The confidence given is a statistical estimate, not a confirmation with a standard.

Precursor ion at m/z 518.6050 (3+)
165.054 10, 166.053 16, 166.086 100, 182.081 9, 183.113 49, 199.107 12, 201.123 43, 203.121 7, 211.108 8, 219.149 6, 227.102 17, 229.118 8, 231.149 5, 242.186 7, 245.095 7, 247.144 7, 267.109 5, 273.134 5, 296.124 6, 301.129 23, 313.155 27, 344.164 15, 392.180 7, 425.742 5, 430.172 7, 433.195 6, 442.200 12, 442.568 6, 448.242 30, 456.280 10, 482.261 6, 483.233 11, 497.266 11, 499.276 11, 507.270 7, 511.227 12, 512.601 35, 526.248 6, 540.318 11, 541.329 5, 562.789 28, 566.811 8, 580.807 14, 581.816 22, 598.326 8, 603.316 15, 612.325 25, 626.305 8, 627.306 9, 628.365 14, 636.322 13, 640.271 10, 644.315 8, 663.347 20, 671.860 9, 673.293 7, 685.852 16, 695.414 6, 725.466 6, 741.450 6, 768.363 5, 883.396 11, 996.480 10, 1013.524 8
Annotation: 166.086 y1 | 313.155 y2 | 540.318 y4 | 581.816 y9++ | 663.347 y10++ | 442.568 y10+++ | 229.118 b2 | 392.180 b3 | 211.108 b2-H2O | 511.227 b4-H2O | 640.271 b5-H2O | 768.363 b6-H2O | 883.396 b7-H2O | 442.200 b7-H2O++ | 996.480 b8-H2O | 562.789 b9-H2O++ | 612.325 b10-H2O++ | 685.852 b11-H2O++ | 201.123 a2 | 512.601 precursor-H2O+++ | 219.149 internal VF-CO | 242.186 internal IK | 247.144 internal VF | 267.109 internal HE | 273.134 internal YH-CO | 301.129 internal YH | 430.172 internal YHE | 456.280 internal DIKV
Hits:
1. EVYHEKDIKVFF, probability 90%
Mods: none; Formula: C75H108N16O20; Monoisotopic mass: 1552.7926 Da; Precursor mass error: +0.4 ppm; Cleavages seen: 5 of 11; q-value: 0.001; Protein: Procollagen-lysine,2-oxoglutarate 5-dioxygenase 2 (PLOD2, O00469); Location: 336-347; Order taken from the database: E1-V2, H4-I8, K9-V10

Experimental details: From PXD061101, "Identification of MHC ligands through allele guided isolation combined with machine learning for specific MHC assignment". Biological source: Homo sapiens. The study tests how the acetonitrile concentration used to elute MHC class I ligands from C18 cartridges changes which ligands are recovered, including modified peptides and allele-specific ligands. Immunoprecipitated MHC eluates from one cell line lysate were split and eluted with 5%, 20%, 35%, 50% acetonitrile or a sequential mix. The data also support a new MHC class I ligand prediction algorithm. Sample details: strain: LP-1; material: cell line MHC class I immunopeptides; extract: 35% acetonitrile C18 elution. No enzymatic digestion preceded the measurement of these peptides. Tandem mass spectra were obtained on Q Exactive by means of HCD fragmentation.